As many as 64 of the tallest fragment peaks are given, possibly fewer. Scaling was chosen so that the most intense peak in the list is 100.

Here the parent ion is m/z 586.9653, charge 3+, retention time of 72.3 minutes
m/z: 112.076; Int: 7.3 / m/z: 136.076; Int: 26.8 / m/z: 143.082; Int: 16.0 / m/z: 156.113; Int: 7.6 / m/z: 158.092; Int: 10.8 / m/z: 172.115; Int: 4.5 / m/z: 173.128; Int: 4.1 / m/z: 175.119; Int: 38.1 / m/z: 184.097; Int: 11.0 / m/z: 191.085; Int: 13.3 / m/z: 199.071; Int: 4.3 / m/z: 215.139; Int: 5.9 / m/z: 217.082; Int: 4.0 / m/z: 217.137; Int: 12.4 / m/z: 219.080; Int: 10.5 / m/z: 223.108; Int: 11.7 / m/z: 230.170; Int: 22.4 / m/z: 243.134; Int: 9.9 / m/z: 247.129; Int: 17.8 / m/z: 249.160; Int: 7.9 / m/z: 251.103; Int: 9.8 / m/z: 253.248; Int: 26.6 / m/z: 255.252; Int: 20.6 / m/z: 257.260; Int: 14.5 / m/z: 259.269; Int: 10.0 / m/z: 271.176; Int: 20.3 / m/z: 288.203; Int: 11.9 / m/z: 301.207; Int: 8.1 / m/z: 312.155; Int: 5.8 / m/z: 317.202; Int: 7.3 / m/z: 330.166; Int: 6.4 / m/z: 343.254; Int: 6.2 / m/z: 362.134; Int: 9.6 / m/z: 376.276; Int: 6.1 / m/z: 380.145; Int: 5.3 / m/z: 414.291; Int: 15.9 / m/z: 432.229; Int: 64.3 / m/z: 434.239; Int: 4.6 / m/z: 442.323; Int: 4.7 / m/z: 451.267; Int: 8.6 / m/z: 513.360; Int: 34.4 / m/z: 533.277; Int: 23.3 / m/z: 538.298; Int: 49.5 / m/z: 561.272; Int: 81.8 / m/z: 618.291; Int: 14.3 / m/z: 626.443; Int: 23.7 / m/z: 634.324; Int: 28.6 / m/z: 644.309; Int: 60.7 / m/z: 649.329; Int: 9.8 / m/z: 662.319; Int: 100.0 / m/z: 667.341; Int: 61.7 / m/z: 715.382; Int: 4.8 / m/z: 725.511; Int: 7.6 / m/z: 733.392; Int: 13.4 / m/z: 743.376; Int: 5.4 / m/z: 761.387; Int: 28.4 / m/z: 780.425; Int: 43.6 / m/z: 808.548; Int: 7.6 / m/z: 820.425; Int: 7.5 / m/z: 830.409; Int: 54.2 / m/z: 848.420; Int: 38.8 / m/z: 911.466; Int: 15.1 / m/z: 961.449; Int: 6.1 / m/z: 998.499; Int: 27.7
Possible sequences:
1) (+229.16)-SDETVSMIESYLR, probability 99%
Backbone bonds with an ion: 12 of 12
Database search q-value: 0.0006
From protein: Aconitate hydratase (KIW84_024425, A0A9D4YK54)
Labelled peaks:
ion	m/z
y1	175.119
y2	288.203
y3	451.267
y4	538.298
y5	667.341
y6	780.425
y7	911.466
y8	998.499
b1	317.202
b2	432.229
b3	561.272
b4	662.319
b5	761.387
b6	848.420
y1-17	158.092
y2-17	271.176
y3-17	434.239
y5-18	649.329
b4-18	644.309
b5-18	743.376
b6-18	830.409
b7-18	961.449
a3	533.277
a4	634.324
a5	733.392
a6	820.425
int(SM-28)	191.085
int(ES-18)	199.071
int(IE-28)	215.139
int(ES)	217.082
int(SM)	219.080
int(SY-28)	223.108
int(IE)	243.134
int(SY)	251.103
int(ETV-18)	312.155
int(ETV)	330.166
int(ESY-18)	362.134
int(ESY)	380.145
immonium Y	136.076
intact tag	230.170

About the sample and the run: The material is from Lathyrus oleraceus subsp. oleraceus. Conditions of this sample: material: seed protein isolate. Digestion: trypsin. For these measurements the instrument was Q Exactive.